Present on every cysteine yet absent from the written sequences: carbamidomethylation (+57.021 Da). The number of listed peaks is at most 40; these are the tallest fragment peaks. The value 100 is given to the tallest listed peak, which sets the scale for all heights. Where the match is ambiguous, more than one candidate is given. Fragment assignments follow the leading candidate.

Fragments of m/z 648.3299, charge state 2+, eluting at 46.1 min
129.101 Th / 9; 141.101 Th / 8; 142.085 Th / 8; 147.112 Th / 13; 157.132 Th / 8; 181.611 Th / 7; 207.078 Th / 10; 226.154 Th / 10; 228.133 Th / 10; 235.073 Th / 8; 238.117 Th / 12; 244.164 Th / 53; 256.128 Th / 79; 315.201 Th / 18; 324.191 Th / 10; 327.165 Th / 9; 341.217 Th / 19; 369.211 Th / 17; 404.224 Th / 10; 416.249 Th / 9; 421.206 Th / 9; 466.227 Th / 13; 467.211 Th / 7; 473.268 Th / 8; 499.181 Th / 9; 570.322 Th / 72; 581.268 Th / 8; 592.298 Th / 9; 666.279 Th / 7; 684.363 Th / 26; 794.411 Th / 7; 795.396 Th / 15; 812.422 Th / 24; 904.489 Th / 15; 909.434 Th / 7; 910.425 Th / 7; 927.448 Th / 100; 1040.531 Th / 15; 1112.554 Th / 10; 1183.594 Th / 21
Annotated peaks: 147.112 is y1; 244.164 is y2; 315.201 is y3; 416.249 is y4; 473.268 is y5; 570.322 is y6; 684.363 is y7; 812.422 is y8; 927.448 is y9; 1040.531 is y10; 142.085 is b1; 256.128 is b2; 369.211 is b3; 129.101 is y1-H2O; 226.154 is y2-H2O; 794.411 is y8-H2O; 795.396 is y8-NH3; 909.434 is y9-H2O; 910.425 is y9-NH3; 238.117 is b2-H2O; 466.227 is b4-H2O; 467.211 is b4-NH3; 228.133 is a2; 341.217 is a3; 327.165 is internal PGTA
Candidate: [+27.9949]-LNIDQNPGTAPK
Confidence: highly likely, 85%
Runners-up: anything else (less likely, 15%)
Modifications: formylation on the N-terminus
Theoretical neutral mass: 1294.6517 Da
Share of listed intensity explained: 79%
Observed mass: 1294.645 Da
Residues the ladder does not order: none

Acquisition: Digestion: trypsin. Fragmentation by HCD; spectra measured on Orbitrap Fusion Lumos.